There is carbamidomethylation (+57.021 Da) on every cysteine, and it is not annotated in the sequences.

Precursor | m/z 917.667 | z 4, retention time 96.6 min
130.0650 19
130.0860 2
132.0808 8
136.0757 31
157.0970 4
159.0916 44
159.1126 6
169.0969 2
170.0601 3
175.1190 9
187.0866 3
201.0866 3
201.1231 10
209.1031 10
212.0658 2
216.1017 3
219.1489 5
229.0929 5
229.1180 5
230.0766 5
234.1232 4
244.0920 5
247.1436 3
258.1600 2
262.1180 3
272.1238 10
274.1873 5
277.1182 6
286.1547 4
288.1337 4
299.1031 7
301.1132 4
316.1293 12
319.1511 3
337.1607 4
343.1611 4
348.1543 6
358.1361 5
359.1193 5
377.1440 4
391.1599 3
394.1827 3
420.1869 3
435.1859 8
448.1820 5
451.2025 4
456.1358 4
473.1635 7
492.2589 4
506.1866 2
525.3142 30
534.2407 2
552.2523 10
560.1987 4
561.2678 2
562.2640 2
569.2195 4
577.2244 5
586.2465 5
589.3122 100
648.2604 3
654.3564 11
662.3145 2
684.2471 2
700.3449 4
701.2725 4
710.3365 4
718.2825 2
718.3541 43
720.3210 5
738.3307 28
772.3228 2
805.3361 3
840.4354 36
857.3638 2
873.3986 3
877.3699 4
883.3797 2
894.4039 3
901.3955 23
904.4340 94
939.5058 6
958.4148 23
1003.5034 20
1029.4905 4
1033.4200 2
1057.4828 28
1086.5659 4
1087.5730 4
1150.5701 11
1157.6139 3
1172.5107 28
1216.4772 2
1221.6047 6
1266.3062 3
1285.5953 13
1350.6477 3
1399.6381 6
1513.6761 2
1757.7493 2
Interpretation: HAQGGTWYGVDINNEDIADNFEAFVWEPAM(+15.99)VR
How sure: confident, 99%
Modifications: oxidation on M30
Chemical formula: C164H231N43O52S
Monoisotopic mass: 3666.6474 Da
Explained intensity: 88%
Bond coverage: 24 of 31
Protein: T-complex protein 1 subunit eta (CCT7, Q99832)
Location: 468-499
Protein's organism: Homo sapiens
Precursor neutral mass: 3666.639 Da
Residues the ladder does not order: H1-A2, E15-D16, I17-F21, A29-M30
Fragment matches:
175.1190 y1
274.1873 y2
492.2589 y4
589.3122 y5
718.3541 y6
904.4340 y7
1003.5034 y8
1150.5701 y9
1221.6047 y10
1350.6477 y11
209.1031 b2
337.1607 b3
394.1827 b4
451.2025 b5
552.2523 b6
738.3307 b7
901.3955 b8
958.4148 b9
1057.4828 b10
1172.5107 b11
1285.5953 b12
1399.6381 b13
1513.6761 b14
1757.7493 b16
525.3142 y5-CH4SO
654.3564 y6-CH4SO
700.3449 y6-H2O
840.4354 y7-CH4SO
939.5058 y8-CH4SO
1086.5659 y9-CH4SO
1157.6139 y10-CH4SO
319.1511 b3-H2O
534.2407 b6-H2O
720.3210 b7-H2O
883.3797 b8-H2O
710.3365 a7
873.3986 a8
1029.4905 a10
157.0970 internal GV
169.0969 internal PA
201.0866 internal EA
201.1231 internal DI-CO
219.1489 internal FV-CO
229.0929 internal NN
229.1180 internal DI
230.0766 internal DN
234.1232 internal NF-CO
244.0920 internal NE
247.1436 internal FV
258.1600 internal VW-CO
262.1180 internal NF
272.1238 internal GVD
277.1182 internal FE
286.1547 internal VW
288.1337 internal TW
301.1132 internal ADN
316.1293 internal WE
343.1611 internal DIN
348.1543 internal FEA
358.1361 internal NNE
359.1193 internal NED
377.1440 internal DNF
391.1599 internal NFE
435.1859 internal YGVD
448.1820 internal ADNF
473.1635 internal NNED
506.1866 internal DNFE
562.2640 internal FVWE
136.0757 Imm-Y
159.0916 Imm-W
1087.5730 y9-CH4SO M+1

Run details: Taxon: Homo sapiens. Recorded for this sample: treatment: DSS cross-linking; extract: anti-CCT antibody immunoprecipitation. The proteins were cleaved with trypsin. The peptide ions were fragmented by HCD; the mass spectrometer was Q Exactive HF.